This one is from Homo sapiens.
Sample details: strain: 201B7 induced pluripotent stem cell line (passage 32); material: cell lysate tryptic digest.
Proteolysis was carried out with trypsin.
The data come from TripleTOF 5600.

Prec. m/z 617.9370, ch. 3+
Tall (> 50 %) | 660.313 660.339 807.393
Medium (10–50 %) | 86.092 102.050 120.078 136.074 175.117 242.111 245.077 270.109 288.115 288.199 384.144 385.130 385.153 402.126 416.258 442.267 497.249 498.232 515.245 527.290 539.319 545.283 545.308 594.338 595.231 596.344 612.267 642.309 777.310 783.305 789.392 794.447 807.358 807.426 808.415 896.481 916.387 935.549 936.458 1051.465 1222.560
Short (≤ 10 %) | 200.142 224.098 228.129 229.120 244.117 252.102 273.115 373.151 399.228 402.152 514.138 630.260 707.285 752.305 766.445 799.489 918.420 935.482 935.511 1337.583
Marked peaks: y1 175.117, y2 288.199, y3 416.258, y4 545.308, y5 660.339, y6 807.393, y7 936.458, y8 1051.465, y11 1337.583, b3 288.115, b5 515.245, y3-NH3 399.228, y4-H2O 527.290, y5-H2O 642.309, y6-H2O 789.392, y7-H2O 918.420, b3-H2O 270.109, b4-H2O 384.144, b4-NH3 385.130, prec-NH3(3+) 612.267, int DE 245.077, int DGND 402.126, imm. F 120.078
Proposed sequence: (ac)-SGTNLDGNDEFDEQLR (confidence 0.99)
Calculated mass: 1850.7919 Da
Precursor mass error: -1.5 ppm
Explained intensity: 48%
Bonds covered: 10 of 15
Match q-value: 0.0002
Protein match: 17S U2 SnRNP complex component HTATSF1 (HTATSF1, O43719)
Residues: 2-17
Protein's organism: Homo sapiens
Stretches of unproven order: S1-T3, N4-L5, D6-N8